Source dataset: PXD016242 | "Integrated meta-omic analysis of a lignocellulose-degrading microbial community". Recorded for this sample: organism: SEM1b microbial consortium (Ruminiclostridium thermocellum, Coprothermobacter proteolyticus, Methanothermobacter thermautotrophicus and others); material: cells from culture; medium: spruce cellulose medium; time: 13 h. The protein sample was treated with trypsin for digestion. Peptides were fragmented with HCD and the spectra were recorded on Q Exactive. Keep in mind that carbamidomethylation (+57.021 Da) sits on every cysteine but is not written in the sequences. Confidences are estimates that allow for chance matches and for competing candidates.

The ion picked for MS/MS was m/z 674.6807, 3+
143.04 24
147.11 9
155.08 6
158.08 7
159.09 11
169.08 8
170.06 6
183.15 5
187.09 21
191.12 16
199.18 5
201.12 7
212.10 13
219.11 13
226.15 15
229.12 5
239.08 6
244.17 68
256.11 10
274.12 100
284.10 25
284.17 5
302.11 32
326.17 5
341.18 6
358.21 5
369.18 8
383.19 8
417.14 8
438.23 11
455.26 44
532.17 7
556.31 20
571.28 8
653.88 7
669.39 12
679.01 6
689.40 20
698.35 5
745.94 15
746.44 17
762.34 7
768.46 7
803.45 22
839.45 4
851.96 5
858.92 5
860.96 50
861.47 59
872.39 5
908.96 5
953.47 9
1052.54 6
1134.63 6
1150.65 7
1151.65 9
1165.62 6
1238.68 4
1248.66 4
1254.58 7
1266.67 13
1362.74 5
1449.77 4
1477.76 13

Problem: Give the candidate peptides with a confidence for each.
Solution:
1) DWDDLARPGVEVITPNPK 0.99

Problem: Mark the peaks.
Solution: 274.12: a2, 244.17: y2, 861.47: y16(2+) M+1, 860.96: y16(2+), 455.26: y4, 302.11: b2, 284.10: b2-H2O, 803.45: y15(2+), 689.40: y13(2+), 556.31: y5, 746.44: y14(2+) M+1, 745.94: y14(2+), 226.15: y2-H2O, 212.10: internal PN, 669.39: y6, 159.09: Imm-W, 438.23: y4-NH3, 1151.65: y11 M+1, 147.11: y1, 417.14: b3, 383.19: internal PGVE, 532.17: b4, 653.88: y12(2+), 768.46: y7, 201.12: internal DL-CO, 1254.58: b11, 1150.65: y11, 341.18: y3-NH3, 155.08: internal PG, 872.39: b7, 851.96: y16-H2O(2+), 229.12: internal DL, 358.21: y3

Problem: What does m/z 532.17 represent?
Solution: The signal at m/z 532.17 corresponds to b4, namely the first 4 residues (DWDD), charge 1+.

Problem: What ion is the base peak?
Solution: The ion a2 accounts for m/z 274.12: the first 2 residues (DW), charge 1+, minus CO.

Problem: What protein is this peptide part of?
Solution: Sulfate ABC transporter, periplasmic sulfate-binding protein (Cthe_2531, A3DIF4, Acetivibrio thermocellus), residues 156 to 173.

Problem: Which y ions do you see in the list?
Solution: y1, y2, y3, y4, y5, y6, y7, y11, y12, y13, y14, y15 and y16.